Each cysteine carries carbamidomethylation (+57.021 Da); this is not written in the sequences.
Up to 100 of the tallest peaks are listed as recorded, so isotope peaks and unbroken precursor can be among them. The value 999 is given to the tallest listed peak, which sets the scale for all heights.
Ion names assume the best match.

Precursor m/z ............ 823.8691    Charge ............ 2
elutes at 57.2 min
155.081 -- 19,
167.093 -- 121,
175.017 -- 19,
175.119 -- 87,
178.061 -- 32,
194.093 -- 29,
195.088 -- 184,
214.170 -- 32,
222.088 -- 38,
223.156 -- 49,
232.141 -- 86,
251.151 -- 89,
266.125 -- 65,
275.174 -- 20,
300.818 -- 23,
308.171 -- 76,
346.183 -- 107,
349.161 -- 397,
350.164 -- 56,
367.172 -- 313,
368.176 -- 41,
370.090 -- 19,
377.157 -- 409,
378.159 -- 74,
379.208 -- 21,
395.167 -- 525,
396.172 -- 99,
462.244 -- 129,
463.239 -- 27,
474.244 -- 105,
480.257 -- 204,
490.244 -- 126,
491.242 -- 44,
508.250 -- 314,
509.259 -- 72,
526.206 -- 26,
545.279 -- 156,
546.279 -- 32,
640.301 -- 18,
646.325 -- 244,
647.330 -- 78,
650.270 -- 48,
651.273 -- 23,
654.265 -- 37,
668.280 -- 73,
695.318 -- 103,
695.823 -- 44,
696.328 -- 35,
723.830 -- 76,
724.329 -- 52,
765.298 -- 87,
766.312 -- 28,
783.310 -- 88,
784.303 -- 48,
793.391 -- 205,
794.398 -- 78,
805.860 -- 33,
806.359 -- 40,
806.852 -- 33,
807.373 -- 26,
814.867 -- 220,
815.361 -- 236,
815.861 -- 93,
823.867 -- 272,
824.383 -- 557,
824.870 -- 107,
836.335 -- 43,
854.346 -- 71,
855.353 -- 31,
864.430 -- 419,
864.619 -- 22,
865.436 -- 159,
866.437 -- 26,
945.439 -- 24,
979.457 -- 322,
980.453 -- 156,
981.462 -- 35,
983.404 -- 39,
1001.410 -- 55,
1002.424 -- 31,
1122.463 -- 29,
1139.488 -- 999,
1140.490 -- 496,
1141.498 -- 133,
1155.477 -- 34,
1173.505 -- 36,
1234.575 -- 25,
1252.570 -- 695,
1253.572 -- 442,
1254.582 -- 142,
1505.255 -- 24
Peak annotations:
y10: 1139.488
y11: 1252.570
b4: 395.167
y10 M+1: 1140.490
y11 M+1: 1253.572
y8: 864.430
b4-H2O: 377.157
y9: 979.457
b5: 508.250
a4: 367.172
precursor²⁺: 823.867
y6: 646.325
precursor-H2O²⁺: 814.867
y7: 793.391
a5: 480.257
int. GH: 195.088
y8 M+1: 865.436
y9 M+1: 980.453
y5: 545.279
y11 M+2: 1254.582
y10 M+2: 1141.498
b5-H2O: 490.244
int. GH-CO: 167.093
y3: 346.183
y4: 474.244
y12²⁺: 695.318
b4 M+1: 396.172
int. HL: 251.151
b7: 783.310
y1: 175.119
b7-H2O: 765.298
y2: 232.141
y7 M+1: 794.398
y6 M+1: 647.330
y13²⁺: 723.830
int. GHL: 308.171
b4-H2O M+1: 378.159
b6: 668.280
b5 M+1: 509.259
b8: 854.346
int. AGH: 266.125
b9: 1001.410
y13²⁺ M+1: 724.329
int. HL-CO: 223.156
b6-H2O: 650.270
y12²⁺ M+1: 695.823
b8-H2O: 836.335
a4 M+1: 368.176
b9-H2O: 983.404
b11: 1173.505
y12²⁺ M+2: 696.328
y9 M+2: 981.462
b11-H2O: 1155.477
y5 M+1: 546.279
b8 M+1: 855.353
y10-NH3: 1122.463
y8 M+2: 866.437
int. HLCD: 526.206
b6-H2O M+1: 651.273
int. AGHL: 379.208
Suggested sequence: EAGHLCDAFTAQNGR (prob. 0.99)
Formula: C67H103N23O24S; Monoisotopic mass: 1645.7267 Da; Mass error: -1.9 ppm; Residues the ladder does not order: E1-A2

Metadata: Sample species: Rattus norvegicus. Recorded for this sample: strain: Sprague-Dawley; material: liver; treatment: none (standard diet alone); dose: 0 mg/kg body weight; medium: standard diet; time: 12 weeks. Proteins were subjected to digestion with trypsin. Fragmentation: HCD; instrument: Q Exactive.